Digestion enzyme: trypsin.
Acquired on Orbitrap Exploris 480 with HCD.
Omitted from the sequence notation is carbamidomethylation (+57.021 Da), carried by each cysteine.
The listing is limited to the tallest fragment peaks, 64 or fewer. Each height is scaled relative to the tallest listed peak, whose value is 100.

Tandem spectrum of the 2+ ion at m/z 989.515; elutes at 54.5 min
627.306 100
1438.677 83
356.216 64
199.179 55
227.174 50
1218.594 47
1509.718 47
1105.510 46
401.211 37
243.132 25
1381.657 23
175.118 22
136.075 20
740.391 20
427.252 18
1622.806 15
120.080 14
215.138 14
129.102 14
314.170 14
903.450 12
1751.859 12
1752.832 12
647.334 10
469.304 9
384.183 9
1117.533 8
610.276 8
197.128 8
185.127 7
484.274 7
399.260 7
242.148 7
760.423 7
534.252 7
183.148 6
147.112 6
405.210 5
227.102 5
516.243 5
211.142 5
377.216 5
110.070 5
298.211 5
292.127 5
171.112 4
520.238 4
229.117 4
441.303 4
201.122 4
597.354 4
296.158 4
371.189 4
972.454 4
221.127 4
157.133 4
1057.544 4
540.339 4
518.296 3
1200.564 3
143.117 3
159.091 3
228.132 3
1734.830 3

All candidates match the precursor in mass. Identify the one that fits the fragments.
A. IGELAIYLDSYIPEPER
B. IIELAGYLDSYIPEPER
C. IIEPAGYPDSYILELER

Answer: B (IIELAGYLDSYIPEPER). b and y ions matched to peaks: 12 for A, 17 for B and 5 for C.

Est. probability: 99%
What each peak is:
y1	175.118
y3	401.211
y5	627.306
y6	740.391
y7	903.450
y9	1105.510
y10	1218.594
y11	1381.657
y12	1438.677
y13	1509.718
y14	1622.806
b2	227.174
b3	356.216
b4	469.304
b5	540.339
b6	597.354
b7	760.423
y3-NH3	384.183
y5-NH3	610.276
y15-NH3	1734.830
b10-H2O	1057.544
a2	199.179
a4	441.303
int LA-CO	157.133
int IP-CO	183.148
int LA	185.127
int LD-CO	201.122
int IP	211.142
int IE-CO	215.138
int PE	227.102
int LD	229.117
int LAG	242.148
int IE	243.132
int AGY	292.127
int ELA-H2O	296.158
int ELA	314.170
int ELAG	371.189
int LAGY	405.210
int IELA	427.252
imm. Y	136.075